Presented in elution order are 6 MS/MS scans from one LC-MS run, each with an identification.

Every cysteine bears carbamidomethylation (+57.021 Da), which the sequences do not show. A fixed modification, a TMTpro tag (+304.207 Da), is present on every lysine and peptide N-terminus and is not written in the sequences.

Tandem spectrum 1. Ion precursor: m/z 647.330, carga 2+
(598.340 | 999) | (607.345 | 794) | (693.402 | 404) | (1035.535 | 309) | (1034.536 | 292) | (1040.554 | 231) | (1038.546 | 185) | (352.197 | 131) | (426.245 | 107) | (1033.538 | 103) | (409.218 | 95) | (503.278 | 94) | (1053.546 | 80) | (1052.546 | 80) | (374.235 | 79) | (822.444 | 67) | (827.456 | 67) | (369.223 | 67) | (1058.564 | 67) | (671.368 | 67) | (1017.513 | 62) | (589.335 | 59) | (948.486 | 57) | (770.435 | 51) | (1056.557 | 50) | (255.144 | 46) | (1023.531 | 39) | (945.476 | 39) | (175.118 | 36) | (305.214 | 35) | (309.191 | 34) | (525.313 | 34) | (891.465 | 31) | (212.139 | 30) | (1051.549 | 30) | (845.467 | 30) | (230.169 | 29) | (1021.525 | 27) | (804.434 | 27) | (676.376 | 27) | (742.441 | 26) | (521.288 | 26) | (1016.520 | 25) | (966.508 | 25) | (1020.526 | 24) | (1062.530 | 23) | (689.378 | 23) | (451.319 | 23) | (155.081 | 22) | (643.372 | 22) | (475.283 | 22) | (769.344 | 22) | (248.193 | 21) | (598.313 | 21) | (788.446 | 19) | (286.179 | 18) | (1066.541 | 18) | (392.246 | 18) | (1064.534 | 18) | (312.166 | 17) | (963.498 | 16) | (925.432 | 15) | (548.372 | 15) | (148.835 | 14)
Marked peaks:
m/z 175.118: y1 +R
m/z 369.223: y3 +PP
m/z 426.245: y4 +G
m/z 525.313: y5 +V
m/z 693.402: y7 +PA
m/z 822.444: y8 +E
m/z 769.344: b4
m/z 925.432: b6 +VG
m/z 255.144: y2-NH3
m/z 352.197: y3-NH3
m/z 409.218: y4-NH3
m/z 676.376: y7-NH3
m/z 804.434: y8-H2O
m/z 503.278: b2-H3PO4
m/z 671.368: b4-H3PO4
m/z 770.435: b5-H3PO4
m/z 827.456: b6-H3PO4
m/z 598.340: precursor-H3PO4 2+
m/z 155.081: internal GP
m/z 305.214: cleaved tag
Plausible peptides:
#1 S[Phospho]EPAVGPPR (0.99)
Explained intensity: 43%; Cleavages seen: 6 of 8; Protein's organism: Homo sapiens; Stretches of unproven order: P3-A4

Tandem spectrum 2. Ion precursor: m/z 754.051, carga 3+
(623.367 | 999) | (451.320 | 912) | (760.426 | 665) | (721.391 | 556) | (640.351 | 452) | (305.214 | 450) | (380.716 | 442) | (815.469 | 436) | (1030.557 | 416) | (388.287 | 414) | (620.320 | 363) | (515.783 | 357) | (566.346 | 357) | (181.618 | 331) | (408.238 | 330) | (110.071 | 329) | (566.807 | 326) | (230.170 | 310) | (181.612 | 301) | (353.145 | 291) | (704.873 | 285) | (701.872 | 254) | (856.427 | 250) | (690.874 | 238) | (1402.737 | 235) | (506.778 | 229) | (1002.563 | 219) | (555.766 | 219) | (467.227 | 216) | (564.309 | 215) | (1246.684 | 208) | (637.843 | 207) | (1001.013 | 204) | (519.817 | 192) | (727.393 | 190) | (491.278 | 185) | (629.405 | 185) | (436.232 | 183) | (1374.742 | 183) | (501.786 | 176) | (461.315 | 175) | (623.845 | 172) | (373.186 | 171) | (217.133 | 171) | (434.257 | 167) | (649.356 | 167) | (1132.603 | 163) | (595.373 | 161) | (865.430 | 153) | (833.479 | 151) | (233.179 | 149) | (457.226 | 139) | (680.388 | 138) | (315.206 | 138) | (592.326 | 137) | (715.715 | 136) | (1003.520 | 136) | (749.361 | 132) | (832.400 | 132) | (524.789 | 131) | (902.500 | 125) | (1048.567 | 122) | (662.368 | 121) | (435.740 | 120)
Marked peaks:
m/z 451.320: y1 +K
m/z 566.346: y2 +D
m/z 623.367: y3 +G
m/z 760.426: y4 +H
m/z 380.716: y4 2+
m/z 1132.603: y7 +PFQ
m/z 566.807: y7 2+
m/z 461.315: b1 +R
m/z 457.226: b5 2+
m/z 435.740: y5-H2O 2+
m/z 436.232: y5-NH3 2+
m/z 629.405: b3-H3PO4
m/z 315.206: b3-H3PO4 2+
m/z 815.469: b5-H3PO4
m/z 408.238: b5-H3PO4 2+
m/z 902.500: b6-H3PO4
m/z 1030.557: b7-H3PO4
m/z 515.783: b7-H3PO4 2+
m/z 555.766: b7-H2O 2+
m/z 564.309: b8-H3PO4 2+
m/z 637.843: b9-H3PO4 2+
m/z 1402.737: b10-H3PO4
m/z 701.872: b10-H3PO4 2+
m/z 856.427: b13-H3PO4 2+
m/z 721.391: precursor-H3PO4 3+
m/z 373.186: internal QPF
m/z 110.071: imm H
m/z 305.214: cleaved tag
Plausible peptides:
#1 RVS[Phospho]ADSQPFQHGDK (0.99)
Explained intensity: 56%; Cleavages seen: 7 of 13; Protein's organism: Homo sapiens; Stretches of unproven order: V2-D5, S6-Q7, P8-Q10

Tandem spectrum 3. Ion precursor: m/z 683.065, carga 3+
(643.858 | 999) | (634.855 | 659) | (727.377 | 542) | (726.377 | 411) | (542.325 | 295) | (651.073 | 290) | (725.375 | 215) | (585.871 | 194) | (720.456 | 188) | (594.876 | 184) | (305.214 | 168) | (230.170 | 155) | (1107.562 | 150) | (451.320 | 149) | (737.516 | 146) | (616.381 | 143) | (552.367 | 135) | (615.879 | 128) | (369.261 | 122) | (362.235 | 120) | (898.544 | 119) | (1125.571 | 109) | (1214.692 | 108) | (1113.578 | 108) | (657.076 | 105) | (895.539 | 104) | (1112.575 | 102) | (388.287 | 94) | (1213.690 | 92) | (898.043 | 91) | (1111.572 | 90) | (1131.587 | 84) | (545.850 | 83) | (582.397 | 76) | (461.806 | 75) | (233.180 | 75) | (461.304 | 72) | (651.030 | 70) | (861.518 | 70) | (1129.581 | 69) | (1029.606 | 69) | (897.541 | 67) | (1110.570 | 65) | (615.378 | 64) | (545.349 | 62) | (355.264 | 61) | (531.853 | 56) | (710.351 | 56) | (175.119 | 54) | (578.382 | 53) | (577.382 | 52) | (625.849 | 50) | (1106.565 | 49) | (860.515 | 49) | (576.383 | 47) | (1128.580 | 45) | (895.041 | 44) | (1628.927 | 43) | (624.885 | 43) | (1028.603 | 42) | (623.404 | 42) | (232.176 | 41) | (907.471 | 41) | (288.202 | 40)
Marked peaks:
m/z 451.320: y1 +K
m/z 552.367: y2 +T
m/z 623.404: y3 +A
m/z 720.456: y4 +P
m/z 737.516: b1 +K
m/z 369.261: b1 2+
m/z 461.304: b3 2+ +PS
m/z 545.349: b5 2+ +PA
m/z 860.515: y6-H3PO4
m/z 1028.603: y8-H3PO4
m/z 615.378: b7-H3PO4 2+
m/z 305.214: cleaved tag
m/z 461.806: b3 2+ M+1
m/z 545.850: b5 2+ M+1
Plausible peptides:
#1 KPSPAAS[Phospho]PATK (0.90)
Explained intensity: 17%; Cleavages seen: 7 of 10; Protein's organism: Homo sapiens; Stretches of unproven order: P2-S3, P4-A5, A6-S7

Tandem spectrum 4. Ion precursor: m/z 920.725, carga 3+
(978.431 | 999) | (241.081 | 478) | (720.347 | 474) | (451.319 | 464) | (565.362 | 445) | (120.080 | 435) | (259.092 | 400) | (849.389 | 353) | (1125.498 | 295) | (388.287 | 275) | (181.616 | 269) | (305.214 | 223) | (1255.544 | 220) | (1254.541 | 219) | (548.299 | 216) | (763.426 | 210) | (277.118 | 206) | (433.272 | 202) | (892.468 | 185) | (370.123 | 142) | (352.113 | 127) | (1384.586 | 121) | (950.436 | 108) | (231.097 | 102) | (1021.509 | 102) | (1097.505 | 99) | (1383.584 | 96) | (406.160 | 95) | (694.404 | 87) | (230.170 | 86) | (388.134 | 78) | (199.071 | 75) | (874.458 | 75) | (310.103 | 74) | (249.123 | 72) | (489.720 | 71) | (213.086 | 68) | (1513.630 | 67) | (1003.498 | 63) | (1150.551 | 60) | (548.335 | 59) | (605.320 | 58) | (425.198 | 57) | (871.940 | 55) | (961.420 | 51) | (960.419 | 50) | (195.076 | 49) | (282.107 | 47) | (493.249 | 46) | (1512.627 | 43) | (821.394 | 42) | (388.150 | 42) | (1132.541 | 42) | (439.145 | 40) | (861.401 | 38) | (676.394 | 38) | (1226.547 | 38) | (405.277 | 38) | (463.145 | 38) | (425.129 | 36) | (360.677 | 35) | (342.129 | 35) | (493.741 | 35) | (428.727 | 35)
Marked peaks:
m/z 451.319: y1 +K
m/z 565.362: y2 +N
m/z 694.404: y3 +E
m/z 861.401: y4 +S[Phospho]
m/z 433.272: b1 +Q
m/z 548.299: b2 +D
m/z 605.320: b3 +G
m/z 720.347: b4 +D
m/z 849.389: b5 +E
m/z 978.431: b6 +E
m/z 1125.498: b7 +F
m/z 1254.541: b8 +E
m/z 1383.584: b9 +E
m/z 1512.627: b10 +E
m/z 548.335: y2-NH3
m/z 676.394: y3-H2O
m/z 763.426: y4-H3PO4
m/z 892.468: y5-H3PO4
m/z 1021.509: y6-H3PO4
m/z 1150.551: y7-H3PO4
m/z 960.419: b6-H2O
m/z 405.277: a1
m/z 821.394: a5
m/z 950.436: a6
m/z 1097.505: a7
m/z 1226.547: a8
m/z 231.097: internal EE-CO
m/z 241.081: internal EE-H2O
m/z 249.123: internal EF-CO
m/z 259.092: internal EE
m/z 277.118: internal EF
m/z 370.123: internal EEE-H2O
m/z 388.134: internal EEE
m/z 388.150: internal EEF-H2O
m/z 406.160: internal EEF
m/z 120.080: imm F
m/z 305.214: cleaved tag
m/z 961.420: b6-H2O M+1
m/z 1255.544: b8 M+1
m/z 1384.586: b9 M+1
m/z 1513.630: b10 M+1
Plausible peptides:
#1 QDGDEEFEEEEEES[Phospho]ENK (0.99)
Explained intensity: 82%; Cleavages seen: 14 of 16; Protein's organism: Homo sapiens; Stretches of unproven order: none

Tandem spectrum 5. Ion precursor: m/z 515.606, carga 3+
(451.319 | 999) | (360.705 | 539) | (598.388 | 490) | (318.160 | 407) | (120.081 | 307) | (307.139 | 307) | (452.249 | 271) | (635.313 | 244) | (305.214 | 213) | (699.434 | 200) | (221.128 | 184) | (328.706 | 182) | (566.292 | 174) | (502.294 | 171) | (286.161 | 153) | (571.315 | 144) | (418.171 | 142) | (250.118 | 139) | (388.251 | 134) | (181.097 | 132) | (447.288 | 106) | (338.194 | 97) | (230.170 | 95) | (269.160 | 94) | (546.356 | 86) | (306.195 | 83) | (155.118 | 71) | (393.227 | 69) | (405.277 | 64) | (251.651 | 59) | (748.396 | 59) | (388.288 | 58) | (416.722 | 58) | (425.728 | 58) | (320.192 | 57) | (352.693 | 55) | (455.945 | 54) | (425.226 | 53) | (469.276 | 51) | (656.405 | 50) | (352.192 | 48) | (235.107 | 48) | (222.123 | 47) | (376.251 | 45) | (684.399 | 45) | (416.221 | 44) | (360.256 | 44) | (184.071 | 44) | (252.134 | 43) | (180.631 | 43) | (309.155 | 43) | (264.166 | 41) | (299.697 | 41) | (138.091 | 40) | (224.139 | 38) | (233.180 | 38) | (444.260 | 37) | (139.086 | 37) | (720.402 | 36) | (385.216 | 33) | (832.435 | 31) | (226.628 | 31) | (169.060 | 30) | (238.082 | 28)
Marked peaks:
m/z 451.319: y1 +K
m/z 598.388: y2 +F
m/z 299.697: y2 2+
m/z 699.434: y3 +T
m/z 452.249: b1 +M[Oxidation]
m/z 566.292: b2 +N
m/z 502.294: b2-CH4SO
m/z 635.313: b3-H3PO4
m/z 748.396: b4-H3PO4
m/z 120.081: imm F
m/z 305.214: cleaved tag
Plausible peptides:
#1 M[Oxidation]NS[Phospho]LTFK (0.99)
Explained intensity: 40%; Cleavages seen: 5 of 6; Protein's organism: Homo sapiens; Stretches of unproven order: S3-L4

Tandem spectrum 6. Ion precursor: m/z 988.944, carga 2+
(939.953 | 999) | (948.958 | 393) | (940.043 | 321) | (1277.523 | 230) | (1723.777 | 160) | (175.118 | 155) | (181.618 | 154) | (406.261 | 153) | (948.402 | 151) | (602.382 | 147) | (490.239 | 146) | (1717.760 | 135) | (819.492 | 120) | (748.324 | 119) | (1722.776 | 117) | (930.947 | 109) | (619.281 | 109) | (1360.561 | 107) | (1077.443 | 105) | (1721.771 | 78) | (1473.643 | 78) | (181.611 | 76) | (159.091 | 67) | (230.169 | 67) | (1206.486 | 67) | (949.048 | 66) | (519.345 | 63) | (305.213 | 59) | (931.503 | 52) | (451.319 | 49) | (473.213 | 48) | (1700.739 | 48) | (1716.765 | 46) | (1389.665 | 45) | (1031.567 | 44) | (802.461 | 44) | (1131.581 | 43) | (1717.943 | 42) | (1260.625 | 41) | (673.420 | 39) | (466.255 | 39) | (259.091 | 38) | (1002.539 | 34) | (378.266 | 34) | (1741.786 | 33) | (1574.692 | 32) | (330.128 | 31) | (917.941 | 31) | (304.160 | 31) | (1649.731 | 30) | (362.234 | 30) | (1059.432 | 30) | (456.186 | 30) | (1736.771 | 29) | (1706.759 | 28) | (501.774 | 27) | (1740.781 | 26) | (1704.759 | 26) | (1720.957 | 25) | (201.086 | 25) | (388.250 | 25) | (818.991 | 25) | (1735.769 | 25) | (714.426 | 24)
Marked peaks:
m/z 175.118: y1 +R
m/z 304.160: y2 +E
m/z 490.239: y3 +W
m/z 619.281: y4 +E
m/z 748.324: y5 +E
m/z 948.402: y7 +AE
m/z 1077.443: y8 +E
m/z 1206.486: y9 +E
m/z 1277.523: y10 +A
m/z 406.261: b1 +T
m/z 519.345: b2 +L
m/z 473.213: y3-NH3
m/z 1059.432: y8-H2O
m/z 1360.561: y11-H3PO4
m/z 1473.643: y12-H3PO4
m/z 602.382: b3-H3PO4
m/z 673.420: b4-H3PO4
m/z 802.461: b5-H3PO4
m/z 931.503: b6-H3PO4
m/z 1002.539: b7-H3PO4
m/z 1131.581: b8-H3PO4
m/z 1260.625: b9-H3PO4
m/z 1389.665: b10-H3PO4
m/z 378.266: a1
m/z 939.953: precursor-H3PO4 2+
m/z 201.086: internal AE
m/z 259.091: internal EE
m/z 330.128: internal AEE
m/z 159.091: imm W
m/z 305.213: cleaved tag
Plausible peptides:
#1 TLT[Phospho]AEEAEEEWER (0.99)
Explained intensity: 57%; Cleavages seen: 11 of 12; Protein's organism: Homo sapiens; Stretches of unproven order: A7-E8

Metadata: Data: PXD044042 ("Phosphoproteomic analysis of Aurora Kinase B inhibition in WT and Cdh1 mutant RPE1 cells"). Species of origin: Homo sapiens. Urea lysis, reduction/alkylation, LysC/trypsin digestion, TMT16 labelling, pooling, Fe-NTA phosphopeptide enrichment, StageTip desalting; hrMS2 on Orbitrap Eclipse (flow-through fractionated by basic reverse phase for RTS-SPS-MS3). Recorded for this sample: strain: RPE1; material: cells; tmt mix: wild type and Cdh1 mutant, barasertib and untreated. The proteins had been digested by trypsin. Which instrument and fragmentation? Orbitrap Eclipse and HCD.